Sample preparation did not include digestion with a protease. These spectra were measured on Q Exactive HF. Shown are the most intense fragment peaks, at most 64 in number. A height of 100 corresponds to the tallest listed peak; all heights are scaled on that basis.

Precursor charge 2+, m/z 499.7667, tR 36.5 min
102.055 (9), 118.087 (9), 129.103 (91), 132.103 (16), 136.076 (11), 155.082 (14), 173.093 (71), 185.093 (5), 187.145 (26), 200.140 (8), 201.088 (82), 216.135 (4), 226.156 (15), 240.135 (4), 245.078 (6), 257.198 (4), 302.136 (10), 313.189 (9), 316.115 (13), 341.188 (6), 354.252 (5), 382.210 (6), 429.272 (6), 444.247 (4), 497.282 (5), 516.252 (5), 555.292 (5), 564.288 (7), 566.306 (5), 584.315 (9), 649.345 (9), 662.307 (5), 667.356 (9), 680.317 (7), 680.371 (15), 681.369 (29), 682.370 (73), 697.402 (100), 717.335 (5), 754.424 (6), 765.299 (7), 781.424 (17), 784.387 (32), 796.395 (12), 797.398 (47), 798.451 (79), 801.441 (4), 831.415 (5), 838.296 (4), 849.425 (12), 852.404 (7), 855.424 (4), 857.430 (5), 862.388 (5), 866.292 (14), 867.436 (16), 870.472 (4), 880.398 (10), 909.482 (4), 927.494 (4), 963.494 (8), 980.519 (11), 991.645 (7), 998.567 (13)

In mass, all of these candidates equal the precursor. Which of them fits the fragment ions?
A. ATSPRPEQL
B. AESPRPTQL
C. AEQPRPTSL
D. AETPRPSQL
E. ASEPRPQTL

It is D, AETPRPSQL.

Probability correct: 99%
Matched peaks: 102.06 [Imm-E] | 132.10 [y1] | 173.09 [a2] | 185.09 [internal PS] | 201.09 [b2] | 302.14 [b3] | 444.25 [y4] | 555.29 [b5] | 566.31 [internal PRPSQ] | 680.37 [y6-NH3] | 697.40 [y6] | 781.42 [y7-NH3] | 798.45 [y7] | 849.43 [b8-H2O] | 867.44 [b8] | 909.48 [y8-H2O] | 927.49 [y8]